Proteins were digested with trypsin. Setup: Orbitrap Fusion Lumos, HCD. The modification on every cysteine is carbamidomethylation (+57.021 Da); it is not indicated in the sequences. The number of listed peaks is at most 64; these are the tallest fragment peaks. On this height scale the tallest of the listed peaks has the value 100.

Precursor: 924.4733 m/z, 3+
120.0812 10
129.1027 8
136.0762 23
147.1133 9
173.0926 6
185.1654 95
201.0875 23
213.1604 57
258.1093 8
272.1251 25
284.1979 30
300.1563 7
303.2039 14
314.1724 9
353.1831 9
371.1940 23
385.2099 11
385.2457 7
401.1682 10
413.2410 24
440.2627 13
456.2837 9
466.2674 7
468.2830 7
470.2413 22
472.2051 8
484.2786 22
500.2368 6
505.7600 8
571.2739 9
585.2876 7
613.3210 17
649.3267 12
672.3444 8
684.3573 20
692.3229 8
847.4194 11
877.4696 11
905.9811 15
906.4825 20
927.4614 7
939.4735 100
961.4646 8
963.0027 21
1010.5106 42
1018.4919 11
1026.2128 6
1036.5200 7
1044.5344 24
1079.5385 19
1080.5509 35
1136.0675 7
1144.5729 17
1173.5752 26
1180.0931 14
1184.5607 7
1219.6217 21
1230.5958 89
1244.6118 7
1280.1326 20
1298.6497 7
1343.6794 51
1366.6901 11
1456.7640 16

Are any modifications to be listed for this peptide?
The answer is no.

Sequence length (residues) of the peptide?
A total of 26 residues.

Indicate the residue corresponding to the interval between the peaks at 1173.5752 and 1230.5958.
The match is glycine (G): gap 57.0206, residue mass 57.0215.

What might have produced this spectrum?
VIAEAEAYNGPSLIIGYAPCELHGVK
Certainty: very strong

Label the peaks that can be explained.
129.1027 is y1-H2O, 136.0762 is imm Y, 147.1133 is y1, 173.0926 is AE-CO internal, 185.1654 is a2, 201.0875 is AE internal, 213.1604 is b2, 272.1251 is AEA internal, 284.1979 is b3, 303.2039 is y3, 314.1724 is IAE internal, 385.2099 is IAEA internal, 385.2457 is a4, 401.1682 is AEAE internal, 413.2410 is b4, 440.2627 is y4, 456.2837 is a5, 466.2674 is b5-H2O, 470.2413 is y8 2+, 484.2786 is b5, 505.7600 is y9 2+, 613.3210 is b6, 672.3444 is y12 2+, 684.3573 is b7, 847.4194 is b8, 877.4696 is y16 2+, 905.9811 is y17 2+, 906.4825 is y17 2+ isotope, 939.4735 is y8, 961.4646 is b9, 963.0027 is y18 2+, 1010.5106 is y9, 1018.4919 is b10, 1044.5344 is y19 2+, 1136.0675 is y21-NH3 2+, 1144.5729 is y21 2+, 1173.5752 is y10, 1180.0931 is y22 2+, 1184.5607 is b12-H2O, 1230.5958 is y11, 1244.6118 is y23 2+, 1280.1326 is y24 2+, 1343.6794 is y12, 1456.7640 is y13